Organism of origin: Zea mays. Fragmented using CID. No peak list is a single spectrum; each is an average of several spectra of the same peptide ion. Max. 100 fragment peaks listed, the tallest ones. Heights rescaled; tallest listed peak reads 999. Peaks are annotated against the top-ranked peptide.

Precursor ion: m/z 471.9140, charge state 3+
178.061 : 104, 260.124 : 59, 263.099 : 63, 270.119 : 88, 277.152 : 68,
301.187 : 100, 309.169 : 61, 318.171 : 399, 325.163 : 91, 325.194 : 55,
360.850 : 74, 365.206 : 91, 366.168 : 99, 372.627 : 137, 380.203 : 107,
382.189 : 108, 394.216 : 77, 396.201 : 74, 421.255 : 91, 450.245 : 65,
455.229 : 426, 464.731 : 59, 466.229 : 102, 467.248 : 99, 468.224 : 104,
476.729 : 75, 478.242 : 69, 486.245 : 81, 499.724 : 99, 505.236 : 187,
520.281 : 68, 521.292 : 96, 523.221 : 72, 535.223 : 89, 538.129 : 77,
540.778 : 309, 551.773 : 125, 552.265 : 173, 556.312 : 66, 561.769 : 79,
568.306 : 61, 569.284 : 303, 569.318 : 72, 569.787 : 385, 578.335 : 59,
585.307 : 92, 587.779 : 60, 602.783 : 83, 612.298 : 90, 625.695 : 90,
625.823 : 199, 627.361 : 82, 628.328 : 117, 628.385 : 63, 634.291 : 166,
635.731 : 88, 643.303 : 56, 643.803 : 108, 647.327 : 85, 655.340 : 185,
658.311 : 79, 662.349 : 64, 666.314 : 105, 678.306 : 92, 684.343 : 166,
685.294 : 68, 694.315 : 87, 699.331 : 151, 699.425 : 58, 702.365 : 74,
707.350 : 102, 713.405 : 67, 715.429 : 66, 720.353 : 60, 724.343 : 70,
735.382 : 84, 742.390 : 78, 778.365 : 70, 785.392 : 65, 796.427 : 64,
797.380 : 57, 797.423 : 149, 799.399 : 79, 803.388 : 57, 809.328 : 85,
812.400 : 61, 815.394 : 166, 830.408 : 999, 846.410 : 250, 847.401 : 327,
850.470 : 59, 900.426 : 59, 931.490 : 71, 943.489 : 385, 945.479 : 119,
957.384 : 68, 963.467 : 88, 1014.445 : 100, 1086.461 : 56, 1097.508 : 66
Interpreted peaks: y8+ 830.408 | y5+ 455.229 | y4+ 318.171 | y9+ 943.489 | y11++ 13C 569.787 | y10++ 540.778 | y11++ 569.284 | b7+ 846.410 | y12++ 625.823 | b12++ 634.291 | y7-NH3+ 666.314 | precursor-NH3+++ 466.229 | precursor++ 707.350 | int DIH 366.168 | int LGHL 421.255 | y10+++ 360.850 | b2+ 277.152 | y6+ 568.306 | y8-H2O+ 812.400
Possible sequences:
* YLGHLFDIHGGGK, secure, 99%
Elemental formula: C66H96N18O17
Explained intensity: 39%
Cleavages seen: 9 of 12